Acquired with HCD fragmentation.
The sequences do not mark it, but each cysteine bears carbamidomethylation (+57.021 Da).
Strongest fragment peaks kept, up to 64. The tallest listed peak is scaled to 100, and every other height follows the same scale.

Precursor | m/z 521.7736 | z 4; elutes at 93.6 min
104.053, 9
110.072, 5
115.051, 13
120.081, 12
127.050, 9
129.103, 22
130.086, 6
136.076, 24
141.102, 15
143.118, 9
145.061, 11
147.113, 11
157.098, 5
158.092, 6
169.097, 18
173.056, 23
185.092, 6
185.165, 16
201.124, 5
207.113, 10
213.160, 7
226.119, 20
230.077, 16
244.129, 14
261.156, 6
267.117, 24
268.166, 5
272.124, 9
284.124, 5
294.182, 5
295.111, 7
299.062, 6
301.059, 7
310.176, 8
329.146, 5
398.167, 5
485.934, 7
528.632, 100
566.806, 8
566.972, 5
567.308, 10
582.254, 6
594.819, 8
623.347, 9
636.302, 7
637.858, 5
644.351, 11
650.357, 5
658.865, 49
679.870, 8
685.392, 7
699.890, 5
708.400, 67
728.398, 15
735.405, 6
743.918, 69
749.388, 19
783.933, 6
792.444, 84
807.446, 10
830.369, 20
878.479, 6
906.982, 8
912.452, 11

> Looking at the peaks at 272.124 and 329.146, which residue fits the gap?
A gap of 57.022 fits glycine (G), residue mass 57.021.

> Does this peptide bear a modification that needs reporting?
No modifications to list.

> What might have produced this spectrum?
DGVGGDPAVALPHRRFEYK
Reliability: 99%
Competing matches: nothing close

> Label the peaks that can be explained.
528.63 is y_13+++; 792.44 is y_13++; 743.92 is y_12++; 708.40 is y_11++; 658.87 is y_10++; 136.08 is imm Y; 173.06 is b_2; 129.10 is y_1-H2O; 169.10 is PA internal; 230.08 is GGD internal; 141.10 is PA-CO internal; 244.13 is a_3; 115.05 is GG internal; 120.08 is imm F; 147.11 is y_1; 145.06 is a_2; 567.31 is y_8++ M+1; 272.12 is b_3; 623.35 is y_9++; 906.98 is y_16++; 566.81 is y_8++; 310.18 is y_2; 735.41 is y_12-NH3++; 130.09 is y_1-NH3; 783.93 is y_13-NH3++; 284.12 is DPA internal; 650.36 is y_10-NH3++; 157.10 is GV internal; 566.97 is y_14+++; 268.17 is PAV internal; 699.89 is y_11-NH3++; 329.15 is b_4; 110.07 is imm H

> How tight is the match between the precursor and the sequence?
Using the theoretical m/z of 521.7723, one obtains an error of +2.6 ppm.

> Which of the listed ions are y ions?
y1, y2, y8, y9, y10, y11, y12, y13, y14 and y16.

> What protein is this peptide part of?
Protein ERGIC-53 (LMAN1, P49257), residues 31 to 49.